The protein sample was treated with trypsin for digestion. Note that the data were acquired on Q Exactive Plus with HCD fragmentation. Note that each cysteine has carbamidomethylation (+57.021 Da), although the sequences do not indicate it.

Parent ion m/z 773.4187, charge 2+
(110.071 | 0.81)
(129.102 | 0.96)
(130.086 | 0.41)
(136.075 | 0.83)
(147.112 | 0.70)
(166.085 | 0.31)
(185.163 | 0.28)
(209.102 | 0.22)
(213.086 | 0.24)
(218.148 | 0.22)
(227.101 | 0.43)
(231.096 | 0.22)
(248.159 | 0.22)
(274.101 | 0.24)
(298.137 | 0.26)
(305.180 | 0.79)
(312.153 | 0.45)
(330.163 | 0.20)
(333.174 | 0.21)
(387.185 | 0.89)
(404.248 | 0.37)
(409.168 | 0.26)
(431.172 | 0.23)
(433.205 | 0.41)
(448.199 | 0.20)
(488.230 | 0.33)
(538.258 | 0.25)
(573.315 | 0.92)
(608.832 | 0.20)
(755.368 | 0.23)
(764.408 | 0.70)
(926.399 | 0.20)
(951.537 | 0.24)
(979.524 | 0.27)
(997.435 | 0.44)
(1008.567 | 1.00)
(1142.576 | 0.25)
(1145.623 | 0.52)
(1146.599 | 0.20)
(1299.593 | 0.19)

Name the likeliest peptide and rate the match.
ETVAHGGTILYVGTK (99%)

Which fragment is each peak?
immonium H (110.07) | y1-18 (129.10) | y1-17 (130.09) | immonium Y (136.08) | y1 (147.11) | internal AH (209.10) | b2-18 (213.09) | b2 (231.10) | y2 (248.16) | y3 (305.18) | b3-18 (312.15) | b3 (330.16) | y4 (404.25) | b5 (538.26) | y11^2+ (573.32) | y12^2+ (608.83) | precursor-18^2+ (764.41) | y9 (951.54) | y10 (1008.57) | b11 (1142.58) | y11 (1145.62)
Probably co-isolated: SEGYIADYTVDDAK/2 at m/z 773.85, with y2 (218.15) | b3 (274.10) | y3 (333.17) | y4 (448.20) | y8 (926.40) | y9 (997.44)